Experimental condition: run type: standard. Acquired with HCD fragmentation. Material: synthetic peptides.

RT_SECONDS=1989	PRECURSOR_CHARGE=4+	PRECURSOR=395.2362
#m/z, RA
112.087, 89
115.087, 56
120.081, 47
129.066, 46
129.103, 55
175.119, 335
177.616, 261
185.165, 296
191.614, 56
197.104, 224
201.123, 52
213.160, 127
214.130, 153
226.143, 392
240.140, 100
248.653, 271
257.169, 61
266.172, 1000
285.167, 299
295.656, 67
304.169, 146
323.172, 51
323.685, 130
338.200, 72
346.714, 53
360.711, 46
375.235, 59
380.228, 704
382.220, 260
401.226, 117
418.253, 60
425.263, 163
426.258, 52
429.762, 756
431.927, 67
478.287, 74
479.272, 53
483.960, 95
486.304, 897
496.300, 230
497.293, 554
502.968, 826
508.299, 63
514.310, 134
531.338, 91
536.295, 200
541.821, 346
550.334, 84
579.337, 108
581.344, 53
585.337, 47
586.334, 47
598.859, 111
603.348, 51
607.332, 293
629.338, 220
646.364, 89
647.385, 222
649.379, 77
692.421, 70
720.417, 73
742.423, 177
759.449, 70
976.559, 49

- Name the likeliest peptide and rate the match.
  1. AGRPPQLVLDLSRR | 99%

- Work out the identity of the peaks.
  112.09: imm(R-NH3), 129.07: b2, 175.12: y1, 185.17: internal LV-CO, 191.61: b4^2+, 201.12: internal LS, 213.16: internal LV, 214.13: internal GR, 240.14: b5^2+, 257.17: a3, 266.17: y4^2+, 285.17: b3, 295.66: b6-NH3^2+, 304.17: b6^2+, 323.17: internal PPQ, 323.69: y5^2+, 360.71: b7^2+, 380.23: y6^2+, 382.22: b4, 401.23: y3-NH3, 418.25: y3, 429.76: y7^2+, 431.93: y11^3+, 479.27: b5, 483.96: y12^3+, 486.30: y8^2+, 502.97: y13^3+, 514.31: y4-NH3, 531.34: y4, 541.82: y9-NH3^2+, 550.33: y9^2+, 579.34: a6, 598.86: y10^2+, 607.33: b6, 629.34: y5-NH3, 646.36: y5, 647.39: y11^2+, 692.42: a7, 720.42: b7, 742.42: y6-NH3, 759.45: y6

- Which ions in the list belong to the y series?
  y1, y3, y4, y5, y6, y7, y8, y9, y10, y11, y12 and y13.